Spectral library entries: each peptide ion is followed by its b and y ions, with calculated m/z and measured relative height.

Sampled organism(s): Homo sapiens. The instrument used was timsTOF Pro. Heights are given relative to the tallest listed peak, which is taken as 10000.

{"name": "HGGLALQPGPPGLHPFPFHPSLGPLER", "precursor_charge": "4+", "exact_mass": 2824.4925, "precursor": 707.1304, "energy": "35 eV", "data": [[365.1932, 3999, "b4"], [434.7480, 4119, "y8 2+"], [436.2303, 4236, "b5"], [503.2774, 10000, "y9 2+"], [514.2984, 2825, "y4"], [541.7907, 7998, "b12 2+"], [549.3143, 4236, "b6"], [598.3328, 4824, "b13 2+"], [625.3380, 5527, "y11 2+"], [666.8622, 6118, "b14 2+"], [677.3729, 3411, "b7"], [698.8723, 5527, "y12 2+"], [715.3886, 6353, "b15 2+"], [747.3986, 4707, "y13 2+"], [771.4359, 2354, "y7"], [831.4471, 4470, "b9"], [868.4887, 6470, "y8"], [872.4701, 1177, "y15 2+"], [949.5072, 2825, "y17 2+"], [998.0336, 6353, "y18 2+"], [1075.0707, 3411, "y20 2+"], [1082.5741, 5527, "b12"], [1139.1000, 4353, "y21 2+"], [1195.6582, 5410, "b13"], [1249.6688, 5527, "y11"]]}

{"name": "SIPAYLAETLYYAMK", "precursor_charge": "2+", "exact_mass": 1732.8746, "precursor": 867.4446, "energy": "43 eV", "data": [[278.1533, 4531, "y2"], [298.1761, 2240, "b3"], [349.1904, 4792, "y3"], [369.2133, 1875, "b4"], [512.2537, 10000, "y4"], [532.2766, 3074, "b5"], [675.3171, 4688, "y5"], [788.4011, 2864, "y6"], [845.4404, 1771, "b8"], [889.4488, 5054, "y7"], [1018.4914, 3489, "y8"], [1089.5286, 1927, "y9"], [1202.6125, 2291, "y10"], [1533.7657, 521, "y13"]]}

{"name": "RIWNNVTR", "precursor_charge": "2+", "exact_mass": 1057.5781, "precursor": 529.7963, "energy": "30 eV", "data": [[270.1924, 6831, "b2"], [456.2718, 8315, "b3"], [489.2780, 3169, "y4"], [570.3147, 10000, "b4"], [603.3209, 5942, "y5"], [684.3576, 8613, "b5"], [783.4260, 4851, "b6"], [789.4002, 6235, "y6"], [884.4737, 6436, "b7"], [902.4843, 5942, "y7"]]}

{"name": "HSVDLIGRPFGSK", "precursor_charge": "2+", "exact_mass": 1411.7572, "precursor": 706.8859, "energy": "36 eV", "data": [[291.1663, 2439, "y3"], [439.1936, 8779, "b4"], [535.2875, 6587, "y5"], [552.2776, 7319, "b5"], [748.4100, 6099, "y7"], [974.5782, 2439, "y9"], [1089.6051, 5854, "y10"], [1266.6589, 6099, "b12"], [1275.7056, 10000, "y12"]]}

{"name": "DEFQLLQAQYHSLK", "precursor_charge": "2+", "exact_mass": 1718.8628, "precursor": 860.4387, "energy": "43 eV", "data": [[245.0768, 10000, "b2"], [260.1969, 2072, "y2"], [392.1452, 2072, "b3"], [484.2878, 8467, "y4"], [520.2038, 3064, "b4"], [633.2878, 1892, "b5"], [647.3511, 2162, "y5"], [746.3719, 7119, "b6"], [775.4097, 3333, "y6"], [846.4468, 5674, "y7"], [874.4305, 901, "b7"], [945.4677, 4685, "b8"], [974.5054, 4956, "y8"], [1087.5895, 5044, "y9"], [1200.6736, 3694, "y10"]]}

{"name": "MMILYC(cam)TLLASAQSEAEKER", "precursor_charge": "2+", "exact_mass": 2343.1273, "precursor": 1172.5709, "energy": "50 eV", "data": [[263.0883, 7251, "b2"], [304.1616, 8750, "y2"], [376.1723, 5752, "b3"], [432.2565, 8750, "y3"], [489.2564, 10000, "b4"], [561.2991, 1250, "y4"], [632.3362, 4250, "y5"], [652.3197, 2625, "b5"], [761.3788, 4751, "y6"], [812.3503, 1500, "b6"], [848.4108, 3374, "y7"], [913.3980, 2749, "b7"], [976.4694, 2876, "y8"], [1026.4821, 2500, "b8"], [1047.5065, 5752, "y9"], [1134.5386, 6875, "y10"], [1139.5662, 3625, "b9"], [1205.5757, 4250, "y11"], [1210.6033, 1375, "b10"], [1318.6598, 5127, "y12"]]}

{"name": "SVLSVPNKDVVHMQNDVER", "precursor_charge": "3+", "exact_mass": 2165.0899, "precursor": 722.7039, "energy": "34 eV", "data": [[300.1918, 1177, "b3"], [387.2238, 2705, "b4"], [403.2299, 10000, "y3"], [514.7325, 6821, "y8 2+"], [569.8270, 6001, "b11 2+"], [613.8010, 4941, "y10 2+"], [632.2998, 6587, "y5"], [671.3145, 8115, "y11 2+"], [703.8766, 7178, "b13 2+"], [735.3619, 6118, "y12 2+"], [760.3584, 2471, "y6"], [840.9097, 8706, "y14 2+"], [882.4409, 5176, "b16 2+"], [890.4440, 4941, "y15 2+"], [891.3989, 5767, "y7"], [933.9600, 8115, "y16 2+"], [990.5020, 5059, "y17 2+"], [1028.4578, 8472, "y8"], [1039.5782, 4824, "b10"], [1127.5262, 1177, "y9"], [1226.5946, 2825, "y10"], [1341.6216, 5176, "y11"]]}

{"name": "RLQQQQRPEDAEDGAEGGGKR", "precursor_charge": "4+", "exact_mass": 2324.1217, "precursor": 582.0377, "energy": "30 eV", "data": [[237.6428, 2140, "y5 2+"], [302.1641, 2791, "y6 2+"], [303.2139, 2325, "y2"], [337.6826, 3535, "y7 2+"], [360.2354, 2372, "y3"], [366.1934, 3350, "y8 2+"], [398.2510, 1256, "b3"], [417.2568, 3489, "y4"], [474.2783, 10000, "y5"], [518.2939, 3162, "b8 2+"], [526.3096, 3210, "b4"], [582.8152, 3022, "b9 2+"], [603.3209, 3303, "y6"], [640.3287, 7812, "b10 2+"], [645.7815, 1907, "y13 2+"], [654.3682, 2837, "b5"], [674.3580, 2233, "y7"], [675.8473, 5347, "b11 2+"], [694.3079, 3535, "y14 2+"], [731.3795, 1024, "y8"], [740.3686, 3069, "b12 2+"], [772.3584, 1581, "y15 2+"], [797.8821, 3069, "b13 2+"], [826.3928, 2325, "b14 2+"], [846.4064, 1256, "y9"], [861.9113, 2512, "b15 2+"], [1046.4861, 2186, "y11"], [1290.5557, 1395, "y13"]]}